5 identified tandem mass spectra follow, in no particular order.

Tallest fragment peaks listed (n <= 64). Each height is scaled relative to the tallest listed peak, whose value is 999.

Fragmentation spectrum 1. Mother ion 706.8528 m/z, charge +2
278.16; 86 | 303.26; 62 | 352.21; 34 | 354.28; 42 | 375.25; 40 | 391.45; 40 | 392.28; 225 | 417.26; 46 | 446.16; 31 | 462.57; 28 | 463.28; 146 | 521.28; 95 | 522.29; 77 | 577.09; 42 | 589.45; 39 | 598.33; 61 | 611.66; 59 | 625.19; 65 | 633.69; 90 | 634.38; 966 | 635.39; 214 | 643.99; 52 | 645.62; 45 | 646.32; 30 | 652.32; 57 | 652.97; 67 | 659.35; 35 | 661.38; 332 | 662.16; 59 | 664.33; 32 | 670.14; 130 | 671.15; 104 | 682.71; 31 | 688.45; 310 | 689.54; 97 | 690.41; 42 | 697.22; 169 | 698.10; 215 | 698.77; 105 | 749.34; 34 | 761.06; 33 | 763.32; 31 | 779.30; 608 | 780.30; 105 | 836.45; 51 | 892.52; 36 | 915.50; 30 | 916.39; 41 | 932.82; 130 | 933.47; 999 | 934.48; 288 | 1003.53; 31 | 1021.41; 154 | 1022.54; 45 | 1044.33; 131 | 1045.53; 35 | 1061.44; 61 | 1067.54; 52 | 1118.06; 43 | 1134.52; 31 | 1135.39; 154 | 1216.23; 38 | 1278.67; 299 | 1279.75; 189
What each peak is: 278.16 = y2+; 392.28 = y3+; 521.28 = y4+; 634.38 = y5+; 749.34 = y6+; 836.45 = y7+; 933.47 = y8+; 1061.44 = y9+; 1278.67 = y11+; 352.21 = b3+; 664.33 = b6+; 779.30 = b7+; 892.52 = b8+; 1021.41 = b9+; 1135.39 = b10+; 915.50 = y8-H2O+; 916.39 = y8-NH3+; 463.28 = b4-NH3+; 646.32 = b6-H2O+; 1003.53 = b9-H2O+; 698.10 = prec-H2O++; 635.39 = y5+ isotope; 780.30 = b7+ isotope; 934.48 = y8+ isotope; 1022.54 = b9+ isotope; 1279.75 = y11+ isotope
Interpretation: K[Label:13C(6)]GC[Carbamidomethyl]QPSDIENPR[Label:13C(6)] (0.99)

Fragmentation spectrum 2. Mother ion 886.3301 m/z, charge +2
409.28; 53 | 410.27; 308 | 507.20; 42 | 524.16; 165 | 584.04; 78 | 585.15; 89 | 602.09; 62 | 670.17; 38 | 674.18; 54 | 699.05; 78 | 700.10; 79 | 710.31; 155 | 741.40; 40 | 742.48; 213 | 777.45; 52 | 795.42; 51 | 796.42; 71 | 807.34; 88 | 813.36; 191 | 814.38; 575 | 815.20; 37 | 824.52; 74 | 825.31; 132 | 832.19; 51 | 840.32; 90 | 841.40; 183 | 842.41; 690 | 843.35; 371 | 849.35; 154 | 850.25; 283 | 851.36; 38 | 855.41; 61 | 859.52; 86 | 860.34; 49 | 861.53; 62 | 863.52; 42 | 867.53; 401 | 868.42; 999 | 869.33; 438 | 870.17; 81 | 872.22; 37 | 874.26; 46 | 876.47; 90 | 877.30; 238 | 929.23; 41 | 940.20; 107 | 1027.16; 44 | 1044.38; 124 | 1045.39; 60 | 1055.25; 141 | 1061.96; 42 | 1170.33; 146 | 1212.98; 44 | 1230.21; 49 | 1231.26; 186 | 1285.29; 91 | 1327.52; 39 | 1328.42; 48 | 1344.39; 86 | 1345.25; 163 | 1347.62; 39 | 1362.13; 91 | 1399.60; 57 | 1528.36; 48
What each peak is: 410.27 = y3+; 524.16 = y4+; 710.31 = y5+; 825.31 = y6+; 940.20 = y7+; 1055.25 = y8+; 1170.33 = y9+; 1285.29 = y10+; 1399.60 = y11+; 1528.36 = y12+; 602.09 = b5+; 832.19 = b7+; 1362.13 = b11+; 507.20 = y4-NH3+; 807.34 = y6-H2O+; 813.36 = y13-H2O++; 584.04 = b5-H2O+; 585.15 = b5-NH3+; 699.05 = b6-H2O+; 700.10 = b6-NH3+; 929.23 = b8-H2O+; 1044.38 = b9-H2O+; 1230.21 = b10-H2O+; 1231.26 = b10-NH3+; 1344.39 = b11-H2O+; 1345.25 = b11-NH3+; 877.30 = prec-H2O++; 1045.39 = b9-H2O+ isotope
Interpretation: QDENDDDDDWNPC[Carbamidomethyl]K[Label:13C(6)] (0.99)

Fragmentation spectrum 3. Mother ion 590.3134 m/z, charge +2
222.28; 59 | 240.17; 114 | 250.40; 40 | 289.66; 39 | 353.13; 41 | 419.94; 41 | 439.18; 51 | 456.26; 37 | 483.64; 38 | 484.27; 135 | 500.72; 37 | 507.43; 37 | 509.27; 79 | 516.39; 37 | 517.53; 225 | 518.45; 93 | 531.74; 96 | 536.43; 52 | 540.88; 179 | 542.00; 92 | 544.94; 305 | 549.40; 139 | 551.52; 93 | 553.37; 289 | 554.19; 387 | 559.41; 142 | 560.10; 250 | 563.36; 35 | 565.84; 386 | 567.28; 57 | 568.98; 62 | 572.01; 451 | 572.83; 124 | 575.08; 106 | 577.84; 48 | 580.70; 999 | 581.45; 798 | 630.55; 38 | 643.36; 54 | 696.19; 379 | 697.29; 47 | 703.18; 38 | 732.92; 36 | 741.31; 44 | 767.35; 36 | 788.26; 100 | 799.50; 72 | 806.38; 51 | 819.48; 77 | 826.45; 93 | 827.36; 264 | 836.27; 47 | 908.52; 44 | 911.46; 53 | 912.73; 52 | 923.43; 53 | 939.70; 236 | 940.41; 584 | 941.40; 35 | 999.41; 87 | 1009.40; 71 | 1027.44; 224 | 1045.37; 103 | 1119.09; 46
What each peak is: 240.17 = y2+; 353.13 = y3+; 484.27 = y4+; 741.31 = y6+; 509.27 = y8++; 439.18 = b3+; 567.28 = b4+; 696.19 = b5+; 827.36 = b6+; 940.41 = b7+; 1027.44 = b8+; 999.41 = y8-H2O+; 923.43 = b7-NH3+; 1009.40 = b8-H2O+; 697.29 = b5+ isotope; 941.40 = b7+ isotope
Interpretation: R[Label:13C(6)]FEQEMLSK[Label:13C(6)] (0.99)

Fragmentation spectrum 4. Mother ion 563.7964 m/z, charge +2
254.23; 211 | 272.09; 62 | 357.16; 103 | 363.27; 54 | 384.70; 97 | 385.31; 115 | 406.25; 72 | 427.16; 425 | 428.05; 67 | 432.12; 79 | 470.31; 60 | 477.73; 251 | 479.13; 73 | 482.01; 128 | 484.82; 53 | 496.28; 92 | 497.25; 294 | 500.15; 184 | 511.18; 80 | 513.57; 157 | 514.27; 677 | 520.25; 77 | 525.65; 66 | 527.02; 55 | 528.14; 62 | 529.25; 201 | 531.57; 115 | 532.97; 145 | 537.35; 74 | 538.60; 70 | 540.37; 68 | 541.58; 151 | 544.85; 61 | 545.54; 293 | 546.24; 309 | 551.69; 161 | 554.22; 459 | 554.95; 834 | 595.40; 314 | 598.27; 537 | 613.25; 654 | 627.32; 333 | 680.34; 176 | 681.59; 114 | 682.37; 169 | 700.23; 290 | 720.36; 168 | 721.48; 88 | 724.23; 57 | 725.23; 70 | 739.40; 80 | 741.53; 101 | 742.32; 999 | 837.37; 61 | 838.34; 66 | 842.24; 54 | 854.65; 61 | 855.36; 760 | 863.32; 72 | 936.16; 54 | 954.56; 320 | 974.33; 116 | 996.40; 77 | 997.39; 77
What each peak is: 427.16 = y3+; 514.27 = y4+; 627.32 = y5+; 742.32 = y6+; 855.36 = y7+; 954.56 = y8+; 477.73 = y8++; 272.09 = b3+; 385.31 = b4+; 500.15 = b5+; 613.25 = b6+; 700.23 = b7+; 974.33 = b9+; 496.28 = y4-H2O+; 497.25 = y4-NH3+; 724.23 = y6-H2O+; 725.23 = y6-NH3+; 837.37 = y7-H2O+; 838.34 = y7-NH3+; 254.23 = b3-H2O+; 595.40 = b6-H2O+; 682.37 = b7-H2O+; 842.24 = b8-H2O+; 357.16 = a4+; 554.95 = prec-H2O++; 428.05 = y3+ isotope
Interpretation: ATVLDLSC[Carbamidomethyl]NK[Label:13C(6)] (0.99)

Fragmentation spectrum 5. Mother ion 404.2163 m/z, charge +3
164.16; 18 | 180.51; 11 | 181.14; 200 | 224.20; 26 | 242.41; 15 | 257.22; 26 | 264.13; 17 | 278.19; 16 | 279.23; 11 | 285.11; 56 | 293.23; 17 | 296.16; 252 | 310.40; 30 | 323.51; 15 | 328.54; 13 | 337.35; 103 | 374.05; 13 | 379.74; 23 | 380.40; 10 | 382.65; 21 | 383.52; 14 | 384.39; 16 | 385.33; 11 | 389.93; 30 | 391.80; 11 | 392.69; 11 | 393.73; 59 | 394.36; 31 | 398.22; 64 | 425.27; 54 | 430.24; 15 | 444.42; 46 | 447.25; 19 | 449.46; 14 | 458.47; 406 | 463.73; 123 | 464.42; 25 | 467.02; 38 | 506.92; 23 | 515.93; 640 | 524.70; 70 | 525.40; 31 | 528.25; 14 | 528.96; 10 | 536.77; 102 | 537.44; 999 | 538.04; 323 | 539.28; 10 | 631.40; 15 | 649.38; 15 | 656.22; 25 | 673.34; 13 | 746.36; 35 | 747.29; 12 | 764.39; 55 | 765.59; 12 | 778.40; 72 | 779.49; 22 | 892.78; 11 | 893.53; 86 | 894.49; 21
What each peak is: 181.14 = y1+; 296.16 = y2+; 425.27 = y3+; 764.39 = y6+; 382.65 = y6++; 463.73 = y7++; 537.44 = y8++; 285.11 = b2+; 224.20 = b3++; 337.35 = b5++; 393.73 = b6++; 458.47 = b7++; 515.93 = b8++; 746.36 = y6-H2O+; 506.92 = b8-H2O++; 257.22 = a2+; 398.22 = prec-H2O+++; 747.29 = y6-H2O+ isotope
Interpretation: HFR[Label:13C(6)]PELEDR[Label:13C(6)] (0.99)

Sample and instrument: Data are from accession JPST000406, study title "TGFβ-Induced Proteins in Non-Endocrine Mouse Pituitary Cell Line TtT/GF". Sample species: Mus musculus. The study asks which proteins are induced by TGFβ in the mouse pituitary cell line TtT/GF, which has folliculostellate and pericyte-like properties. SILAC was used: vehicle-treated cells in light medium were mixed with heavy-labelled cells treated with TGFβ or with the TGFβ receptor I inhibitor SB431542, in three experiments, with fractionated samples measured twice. TtT/GF cells SILAC-labelled (light Arg/Lys vs 13C6 Arg/Lys); vehicle (light) mixed with TGFβ or SB431542 (heavy) samples; proteins fractionated into about 24 fractions; LC-MS/MS on LTQ Orbitrap. Proteins were subjected to digestion with trypsin. The data come from LTQ Orbitrap. Fragments were measured at unit resolution, so match them within 0.5 m/z.